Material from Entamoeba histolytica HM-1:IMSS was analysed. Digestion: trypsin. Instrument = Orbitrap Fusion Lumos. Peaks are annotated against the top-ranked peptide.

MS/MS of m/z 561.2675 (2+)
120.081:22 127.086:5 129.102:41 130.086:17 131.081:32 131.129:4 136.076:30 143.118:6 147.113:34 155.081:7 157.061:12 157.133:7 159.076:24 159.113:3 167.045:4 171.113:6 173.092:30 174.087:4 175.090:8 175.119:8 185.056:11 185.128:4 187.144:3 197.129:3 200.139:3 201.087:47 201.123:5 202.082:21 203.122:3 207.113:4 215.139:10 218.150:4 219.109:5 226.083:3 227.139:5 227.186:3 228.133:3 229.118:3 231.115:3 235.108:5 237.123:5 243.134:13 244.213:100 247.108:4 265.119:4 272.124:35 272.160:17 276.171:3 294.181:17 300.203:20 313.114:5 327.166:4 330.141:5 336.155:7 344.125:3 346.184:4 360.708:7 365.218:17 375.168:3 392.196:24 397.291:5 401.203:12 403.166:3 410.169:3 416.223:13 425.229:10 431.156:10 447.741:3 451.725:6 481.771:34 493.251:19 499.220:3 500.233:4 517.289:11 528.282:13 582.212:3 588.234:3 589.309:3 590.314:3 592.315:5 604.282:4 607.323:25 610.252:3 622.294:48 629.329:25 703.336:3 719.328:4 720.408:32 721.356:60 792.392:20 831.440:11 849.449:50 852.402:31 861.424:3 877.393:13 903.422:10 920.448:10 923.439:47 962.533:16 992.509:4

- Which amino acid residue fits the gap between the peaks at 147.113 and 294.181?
  Peak-to-peak difference 147.068; matches phenylalanine (F), residue mass 147.068.

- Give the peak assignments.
  m/z 147.113: y1 +K
m/z 294.181: y2 +F
m/z 365.218: y3 +A
m/z 528.282: y4 +Y
m/z 629.329: y5 +T
m/z 792.392: y6 +Y
m/z 920.448: y7 +Q
m/z 202.082: b2 +SN
m/z 330.141: b3 +Q
m/z 129.102: y1-H2O
m/z 130.086: y1-NH3
m/z 276.171: y2-H2O
m/z 903.422: y7-NH3
m/z 451.725: y7-H2O++
m/z 185.056: b2-NH3
m/z 313.114: b3-NH3
m/z 174.087: a2
m/z 336.155: internal-TYA
m/z 499.220: internal-YTYA
m/z 120.081: F immonium
m/z 136.076: Y immonium

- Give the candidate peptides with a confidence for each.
  SNQYTYAFK
Assignment confidence: 0.99
Probable second peptide in the scan: AEAMVEFNGR, 2+, precursor 562.26. Ions: y1 175.119, b2 201.087, b3 272.124, y3 346.184, b4 403.166, y4 493.251, y5 622.294, y7 852.402, y8 923.439